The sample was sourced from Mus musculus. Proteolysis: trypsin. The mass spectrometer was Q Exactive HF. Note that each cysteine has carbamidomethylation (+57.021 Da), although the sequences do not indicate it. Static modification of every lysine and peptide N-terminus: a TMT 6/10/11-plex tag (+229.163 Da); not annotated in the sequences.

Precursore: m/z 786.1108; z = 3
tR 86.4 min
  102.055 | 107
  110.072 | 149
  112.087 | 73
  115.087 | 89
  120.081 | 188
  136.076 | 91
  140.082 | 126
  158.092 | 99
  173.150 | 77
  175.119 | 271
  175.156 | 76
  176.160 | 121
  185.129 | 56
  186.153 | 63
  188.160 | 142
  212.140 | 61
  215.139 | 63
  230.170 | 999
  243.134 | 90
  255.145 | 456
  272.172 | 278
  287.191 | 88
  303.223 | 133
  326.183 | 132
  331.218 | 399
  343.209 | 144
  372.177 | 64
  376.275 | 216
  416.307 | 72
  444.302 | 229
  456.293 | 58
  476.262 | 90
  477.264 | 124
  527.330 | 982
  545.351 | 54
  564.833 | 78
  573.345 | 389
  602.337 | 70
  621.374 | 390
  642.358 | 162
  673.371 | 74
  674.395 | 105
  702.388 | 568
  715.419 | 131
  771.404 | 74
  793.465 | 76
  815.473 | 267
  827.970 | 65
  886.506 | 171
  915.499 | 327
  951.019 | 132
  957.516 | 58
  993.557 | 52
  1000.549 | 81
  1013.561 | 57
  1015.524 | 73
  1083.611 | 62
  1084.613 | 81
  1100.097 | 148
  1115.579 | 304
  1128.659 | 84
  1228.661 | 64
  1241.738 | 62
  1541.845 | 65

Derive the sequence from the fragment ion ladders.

Converting the precursor at m/z 786.1108 (3+) to neutral mass gives 2355.311 Da.

Reading from the C-terminal end, the y series starts at water plus a proton (19.018):
y1 175.119: +156.101 = R
y2 272.172: +97.053 = P
y3 343.209: +71.037 = A
y4 456.293: +113.084 = L/I
y5 527.330: +71.037 = A
y6 642.358: +115.028 = D
y7 771.404: +129.046 = E
y8 1128.659: +357.255 = K(+229.16)
y9 1241.738: +113.079 = L/I
y? 1541.845: +300.107 = a gap that fits H + Y, or N + W (order open)
Gap between the last y ion and the whole peptide (MH+): 814.47 = residues not identified by this step

b-ion series, N-terminus onward, starting at 1.007 (a proton):
b1 331.218: +330.211 = T with the terminal +229.16
b2 444.302: +113.084 = L/I
b3 573.345: +129.043 = E
b4 702.388: +129.043 = E
b5 815.473: +113.085 = L/I
b6 886.506: +71.033 = A
b7 1000.549: +114.043 = N
b8 1115.579: +115.030 = D
b9 1228.661: +113.082 = L/I

Assigned peptide TLEELANDIKEDAIAPR, theoretical mass 2355.305 Da. The steps do not tell L from I, so the letters chosen there are not shown by the ladders.

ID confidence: 99%
Annotation:
175.119: y1
272.172: y2
343.209: y3
456.293: y4
527.330: y5
642.358: y6
771.404: y7
1128.659: y8
564.833: y8^2
1241.738: y9
621.374: y9^2
1541.845: y12
827.970: y13^2
1013.561: y16^2
331.218: b1
444.302: b2
573.345: b3
702.388: b4
815.473: b5
886.506: b6
1000.549: b7
1115.579: b8
1228.661: b9
793.465: b10^2
915.499: b12^2
951.019: b13^2
158.092: y1-NH3
255.145: y2-NH3
326.183: y3-NH3
303.223: a1
416.307: a2
545.351: a3
674.395: a4
185.129: int. LA
215.139: int. LE-CO
243.134: int. LE
372.177: int. LEE
602.337: int. KED
673.371: int. KEDA
715.419: int. DIKE
102.055: immonium E
112.087: immonium R-NH3
230.170: intact tag